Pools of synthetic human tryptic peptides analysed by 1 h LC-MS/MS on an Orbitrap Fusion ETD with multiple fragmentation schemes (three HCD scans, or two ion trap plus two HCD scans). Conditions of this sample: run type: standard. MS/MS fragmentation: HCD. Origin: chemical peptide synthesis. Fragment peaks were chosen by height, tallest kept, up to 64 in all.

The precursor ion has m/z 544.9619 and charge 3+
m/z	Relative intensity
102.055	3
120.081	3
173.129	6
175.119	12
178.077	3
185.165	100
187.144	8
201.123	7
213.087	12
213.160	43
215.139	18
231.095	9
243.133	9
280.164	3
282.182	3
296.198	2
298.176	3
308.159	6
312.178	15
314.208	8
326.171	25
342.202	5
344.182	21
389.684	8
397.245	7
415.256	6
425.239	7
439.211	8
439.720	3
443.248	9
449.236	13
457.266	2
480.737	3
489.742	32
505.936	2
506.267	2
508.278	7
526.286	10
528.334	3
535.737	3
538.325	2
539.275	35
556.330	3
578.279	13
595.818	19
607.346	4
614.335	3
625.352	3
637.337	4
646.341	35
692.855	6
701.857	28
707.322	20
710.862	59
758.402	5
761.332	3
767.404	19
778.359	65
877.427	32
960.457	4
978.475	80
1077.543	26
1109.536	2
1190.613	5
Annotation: 175.12 [y1] | 312.18 [y2] | 449.24 [y3] | 578.28 [y4] | 707.32 [y5] | 778.36 [y6] | 389.68 [y6^2+] | 877.43 [y7] | 978.48 [y8] | 489.74 [y8^2+] | 1077.54 [y9] | 539.28 [y9^2+] | 595.82 [y10^2+] | 646.34 [y11^2+] | 710.86 [y12^2+] | 767.40 [y13^2+] | 213.16 [b2] | 342.20 [b3] | 443.25 [b4] | 556.33 [b5] | 761.33 [y6-17] | 960.46 [y8-18] | 480.74 [y8-18^2+] | 637.34 [y11-18^2+] | 701.86 [y12-18^2+] | 758.40 [y13-18^2+] | 425.24 [b4-18] | 538.33 [b5-18] | 185.17 [a2] | 314.21 [a3] | 415.26 [a4] | 173.13 [internal VT-28] | 187.14 [internal TL-28] | 201.12 [internal VT] | 213.09 [internal ET-18] | 215.14 [internal TL] | 231.10 [internal ET] | 243.13 [internal LE] | 326.17 [internal LET-18] | 344.18 [internal LET] | 457.27 [internal LETL] | 102.06 [imm. E]
Candidate peptides:
* VLETLVTVAEEHHR	0.99
PTMs: none
Calculated monoisotopic mass: 1631.8631 Da
Mass error: +0.5 ppm
Intensity explained: 90%
Cleavages seen: 13 of 13
Residues whose order the peaks leave open: none